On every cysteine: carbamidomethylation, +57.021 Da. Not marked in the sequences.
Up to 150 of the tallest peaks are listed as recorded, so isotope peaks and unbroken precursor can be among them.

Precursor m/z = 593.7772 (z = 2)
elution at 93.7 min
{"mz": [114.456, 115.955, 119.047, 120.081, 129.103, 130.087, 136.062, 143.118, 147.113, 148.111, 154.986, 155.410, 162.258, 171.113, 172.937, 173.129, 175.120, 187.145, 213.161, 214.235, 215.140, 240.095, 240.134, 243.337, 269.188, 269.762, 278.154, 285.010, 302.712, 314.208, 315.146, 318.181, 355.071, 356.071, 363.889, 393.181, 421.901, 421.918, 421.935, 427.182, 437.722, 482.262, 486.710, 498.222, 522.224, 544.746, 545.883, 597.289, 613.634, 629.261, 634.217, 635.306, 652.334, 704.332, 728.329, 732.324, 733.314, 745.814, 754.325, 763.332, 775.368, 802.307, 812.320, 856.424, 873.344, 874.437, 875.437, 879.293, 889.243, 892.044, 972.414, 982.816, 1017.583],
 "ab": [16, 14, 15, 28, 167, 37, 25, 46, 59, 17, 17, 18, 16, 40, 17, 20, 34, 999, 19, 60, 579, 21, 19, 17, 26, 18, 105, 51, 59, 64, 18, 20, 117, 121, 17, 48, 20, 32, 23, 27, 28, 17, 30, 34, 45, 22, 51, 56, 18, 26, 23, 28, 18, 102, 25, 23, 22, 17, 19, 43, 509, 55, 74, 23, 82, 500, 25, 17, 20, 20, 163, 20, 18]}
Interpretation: TLVAS[Phospho]LEDMK, confident, 99%
Modified residues: phosphorylation on S5; Calculated mass: 1185.5352 Da; Bonds covered: 8 of 9; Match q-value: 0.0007; From protein: Microtubule-associated protein 2 (MAP2, P11137); Taxon: Homo sapiens; Observed mass: 1185.540 Da; Termini: one end was not made by the enzyme; Residues the ladder does not order: T1-L2
Assigned peaks: y1 = 147.113, y2 = 278.154, y3 = 393.181, y4 = 522.224, y5 = 635.306, y6 = 802.307, y7 = 873.344, y8 = 972.414, y8++ = 486.710, b2 = 215.140, b3 = 314.208, y1-H2O = 129.103, y1-NH3 = 130.087, y6-H3PO4 = 704.332, y7-H3PO4 = 775.368, y8-H3PO4 = 874.437, y8-H3PO4++ = 437.722, a2 = 187.145, int VA-CO = 143.118, int VA = 171.113, int LV = 213.161, y8-H3PO4 isotope = 875.437

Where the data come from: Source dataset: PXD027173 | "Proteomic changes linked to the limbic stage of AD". Material from Homo sapiens was analysed. Sample details: material: brain tissue, perirhinal cortex; clinical group: Alzheimer's disease (Braak stage III-IV); extract: Fe(III)-IMAC phosphopeptide enrichment. Proteolysis was carried out with trypsin. Fragmentation by HCD; spectra measured on Q Exactive HF.